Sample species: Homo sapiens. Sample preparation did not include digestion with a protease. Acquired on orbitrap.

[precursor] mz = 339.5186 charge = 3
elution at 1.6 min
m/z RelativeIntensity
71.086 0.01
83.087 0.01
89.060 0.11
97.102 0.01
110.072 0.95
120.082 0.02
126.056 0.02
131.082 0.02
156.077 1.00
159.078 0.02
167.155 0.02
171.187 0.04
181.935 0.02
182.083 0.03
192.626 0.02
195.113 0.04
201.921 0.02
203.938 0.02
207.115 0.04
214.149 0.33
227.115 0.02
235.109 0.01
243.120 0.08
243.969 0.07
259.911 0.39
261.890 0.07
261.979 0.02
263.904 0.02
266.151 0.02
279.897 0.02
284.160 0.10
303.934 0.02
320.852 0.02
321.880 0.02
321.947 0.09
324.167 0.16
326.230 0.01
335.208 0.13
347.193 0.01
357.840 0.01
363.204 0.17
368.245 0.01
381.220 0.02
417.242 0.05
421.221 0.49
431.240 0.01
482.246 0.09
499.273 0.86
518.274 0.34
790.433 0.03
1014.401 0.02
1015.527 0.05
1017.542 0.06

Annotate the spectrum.
156.077 -> y1 +H, 227.115 -> y2 +A, 324.167 -> y3 +P, 421.221 -> y4 +P, 518.274 -> y5 +P, 192.626 -> b3^2 +RAR, 499.273 -> b4 +D, 347.193 -> b6^2 +PP, 790.433 -> b7 +P, 431.240 -> b8^2 +A, 482.246 -> b4-17, 195.113 -> internal-PP, 266.151 -> internal-PPA, 363.204 -> internal-PPPA, 110.072 -> imm(H)

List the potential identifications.
RARDPPPAH
Match confidence: 0.99

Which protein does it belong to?
Mitochondrial carrier homolog 1 (MTCH1, Q9NZJ7), residues 39 to 47.